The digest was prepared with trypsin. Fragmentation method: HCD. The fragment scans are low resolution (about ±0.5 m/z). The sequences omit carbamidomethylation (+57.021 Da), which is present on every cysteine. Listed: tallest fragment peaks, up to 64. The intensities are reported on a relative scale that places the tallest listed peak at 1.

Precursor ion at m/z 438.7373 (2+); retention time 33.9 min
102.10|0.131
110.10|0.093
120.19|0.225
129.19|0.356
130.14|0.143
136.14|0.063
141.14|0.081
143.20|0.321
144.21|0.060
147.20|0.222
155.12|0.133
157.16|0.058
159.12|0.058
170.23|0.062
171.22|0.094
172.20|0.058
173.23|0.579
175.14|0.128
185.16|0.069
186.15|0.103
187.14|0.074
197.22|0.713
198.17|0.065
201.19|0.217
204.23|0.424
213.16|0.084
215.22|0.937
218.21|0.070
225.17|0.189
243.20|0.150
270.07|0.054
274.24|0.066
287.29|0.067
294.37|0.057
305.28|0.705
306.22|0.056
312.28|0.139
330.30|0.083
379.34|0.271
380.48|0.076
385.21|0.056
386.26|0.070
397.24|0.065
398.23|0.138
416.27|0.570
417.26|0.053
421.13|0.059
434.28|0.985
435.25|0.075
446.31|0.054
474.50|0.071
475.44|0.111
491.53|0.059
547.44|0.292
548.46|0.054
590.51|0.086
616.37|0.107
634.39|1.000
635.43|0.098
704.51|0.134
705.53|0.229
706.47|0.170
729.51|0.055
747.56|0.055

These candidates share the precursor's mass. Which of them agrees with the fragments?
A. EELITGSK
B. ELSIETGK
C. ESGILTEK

Final answer: B, ELSIETGK. For the b and y ions, the match counts are 2 for A, 10 for B and 4 for C.

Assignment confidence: secure
Fragment ions: 634.39 is y6, 434.28 is y4, 215.22 is a2, 305.28 is y3, 204.23 is y2, 129.19 is y1-18, 547.44 is y5, 147.20 is y1, 225.17 is b2-18, 243.20 is b2, 312.28 is b3-18, 102.10 is a1, 616.37 is y6-18, 186.15 is y2-18, 635.43 is y6 13C, 330.30 is b3, 435.25 is y4 13C, 287.29 is y3-18, 274.24 is y5^2, 729.51 is y7-18, 747.56 is y7, 548.46 is y5 13C